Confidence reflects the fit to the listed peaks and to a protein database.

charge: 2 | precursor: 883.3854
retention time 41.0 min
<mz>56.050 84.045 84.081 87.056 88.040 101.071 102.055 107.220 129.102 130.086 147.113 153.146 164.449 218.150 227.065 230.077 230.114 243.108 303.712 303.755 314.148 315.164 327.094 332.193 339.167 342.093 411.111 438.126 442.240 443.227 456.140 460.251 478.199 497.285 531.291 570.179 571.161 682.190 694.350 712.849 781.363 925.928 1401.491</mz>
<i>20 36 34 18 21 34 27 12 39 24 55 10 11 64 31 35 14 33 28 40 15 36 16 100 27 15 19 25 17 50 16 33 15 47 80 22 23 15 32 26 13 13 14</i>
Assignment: EDDNNQLDQYAQNAK
Conf.: good
Elemental formula: C71H108N22O31
Backbone bonds with an ion: 6 of 14
Species: Fructobacillus tropaeoli
Fragment matches: 147.113 [y1 +K] | 218.150 [y2 +A] | 332.193 [y3 +N] | 460.251 [y4 +Q] | 531.291 [y5 +A] | 694.350 [y6 +Y] | 129.102 [y1-H2O] | 130.086 [y1-NH3] | 315.164 [y3-NH3] | 442.240 [y4-H2O] | 443.227 [y4-NH3] | 227.065 [b2-H2O] | 342.093 [b3-H2O] | 456.140 [b4-H2O] | 570.179 [b5-H2O] | 571.161 [b5-NH3] | 102.055 [a1] | 230.077 [DN internal] | 243.108 [NQ internal] | 314.148 [AQN internal] | 84.045 [imm. E-H2O] | 84.081 [imm. K-NH3] | 87.056 [imm. N] | 88.040 [imm. D] | 101.071 [imm. Q]

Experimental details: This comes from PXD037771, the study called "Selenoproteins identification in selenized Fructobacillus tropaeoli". The sample under study is from Fructobacillus tropaeoli. Cell-free extract separated by SEC (Superdex 200) with ICP-MS detection of Se; main peak collected, reduced (DTT), alkylated (iodoacetamide), trypsin digested on filter; nanoLC C18 90 min gradient, Q Exactive HF MS/MS. Proteins were proteolysed with trypsin. Instrument: Q Exactive HF, HCD.